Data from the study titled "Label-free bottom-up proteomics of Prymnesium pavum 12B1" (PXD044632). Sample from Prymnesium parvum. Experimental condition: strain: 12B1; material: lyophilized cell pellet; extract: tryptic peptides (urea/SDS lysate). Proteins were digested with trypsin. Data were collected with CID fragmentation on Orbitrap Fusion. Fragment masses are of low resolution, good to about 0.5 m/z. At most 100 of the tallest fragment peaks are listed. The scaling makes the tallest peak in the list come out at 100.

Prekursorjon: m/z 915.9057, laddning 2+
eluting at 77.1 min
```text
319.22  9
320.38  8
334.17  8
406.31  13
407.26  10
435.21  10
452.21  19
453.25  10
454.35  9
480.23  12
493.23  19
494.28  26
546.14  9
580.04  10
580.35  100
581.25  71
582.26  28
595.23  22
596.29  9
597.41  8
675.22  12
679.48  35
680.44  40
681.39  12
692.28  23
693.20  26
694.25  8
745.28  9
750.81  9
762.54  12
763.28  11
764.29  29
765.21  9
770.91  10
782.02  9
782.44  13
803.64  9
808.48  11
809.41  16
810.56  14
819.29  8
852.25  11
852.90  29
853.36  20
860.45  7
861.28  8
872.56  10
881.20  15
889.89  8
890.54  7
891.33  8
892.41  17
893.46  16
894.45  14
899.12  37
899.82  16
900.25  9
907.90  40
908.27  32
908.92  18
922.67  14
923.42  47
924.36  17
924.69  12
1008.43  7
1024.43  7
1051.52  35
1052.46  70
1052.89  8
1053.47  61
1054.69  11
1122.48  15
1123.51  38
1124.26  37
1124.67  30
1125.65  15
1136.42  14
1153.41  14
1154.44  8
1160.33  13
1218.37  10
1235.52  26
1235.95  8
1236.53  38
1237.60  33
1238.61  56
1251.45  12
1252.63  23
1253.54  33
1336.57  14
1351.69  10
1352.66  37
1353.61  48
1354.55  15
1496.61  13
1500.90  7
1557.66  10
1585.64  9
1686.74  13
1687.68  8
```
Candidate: AGFGFDNAENEVSSSATK (firm)
Mods: none | Error: -5.4 ppm | Bonds covered: 11 of 17 | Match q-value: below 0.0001 | Species: Prymnesium parvum
Peak identities: 319.22: y3, 406.31: y4, 452.21: a5, 480.23: b5, 493.23: y5, 580.35: y6, 595.23: b6, 596.29: b6 isotope, 679.48: y7, 692.28: b7-NH3, 763.28: b8-NH3, 808.48: y8, 891.33: b9-H2O, 892.41: b9-NH3, 922.67: y9, 1051.52: y10, 1122.48: y11, 1236.53: y12, 1237.60: y12 isotope, 1251.45: b12, 1351.69: y13